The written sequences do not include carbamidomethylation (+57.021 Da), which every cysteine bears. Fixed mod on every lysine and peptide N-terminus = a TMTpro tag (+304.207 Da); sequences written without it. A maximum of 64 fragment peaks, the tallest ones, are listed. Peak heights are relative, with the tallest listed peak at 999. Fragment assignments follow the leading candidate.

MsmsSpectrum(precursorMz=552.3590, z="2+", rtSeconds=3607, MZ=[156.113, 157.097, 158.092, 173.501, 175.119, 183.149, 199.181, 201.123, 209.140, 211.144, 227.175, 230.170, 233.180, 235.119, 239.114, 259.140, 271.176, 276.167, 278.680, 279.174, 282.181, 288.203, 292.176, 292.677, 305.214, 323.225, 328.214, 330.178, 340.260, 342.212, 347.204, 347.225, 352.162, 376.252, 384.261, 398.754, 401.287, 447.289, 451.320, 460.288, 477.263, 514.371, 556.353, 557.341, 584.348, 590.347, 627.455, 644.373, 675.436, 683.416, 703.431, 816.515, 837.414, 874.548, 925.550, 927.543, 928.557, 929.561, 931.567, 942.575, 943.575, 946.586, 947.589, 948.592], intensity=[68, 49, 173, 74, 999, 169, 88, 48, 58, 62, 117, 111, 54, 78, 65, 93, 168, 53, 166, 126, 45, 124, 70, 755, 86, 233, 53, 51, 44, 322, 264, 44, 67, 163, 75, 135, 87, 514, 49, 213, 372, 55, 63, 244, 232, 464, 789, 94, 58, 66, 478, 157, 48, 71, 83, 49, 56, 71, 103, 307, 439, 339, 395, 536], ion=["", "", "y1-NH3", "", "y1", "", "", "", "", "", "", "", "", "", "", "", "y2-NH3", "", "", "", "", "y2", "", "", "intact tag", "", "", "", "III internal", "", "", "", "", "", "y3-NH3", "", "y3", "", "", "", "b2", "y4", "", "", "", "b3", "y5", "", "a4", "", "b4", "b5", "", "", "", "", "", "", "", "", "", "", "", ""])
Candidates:
  GDIIILR (50%)
  GDLLILR (50%)
Leucine and isoleucine cannot be told apart here.
Observed mass: 1102.703 Da

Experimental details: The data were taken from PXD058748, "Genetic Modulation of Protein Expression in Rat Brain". This one is from Rattus norvegicus. Experimental condition: material: whole brain. The protease used was trypsin. The instrument in this experiment was Orbitrap Fusion; ions were fragmented by HCD.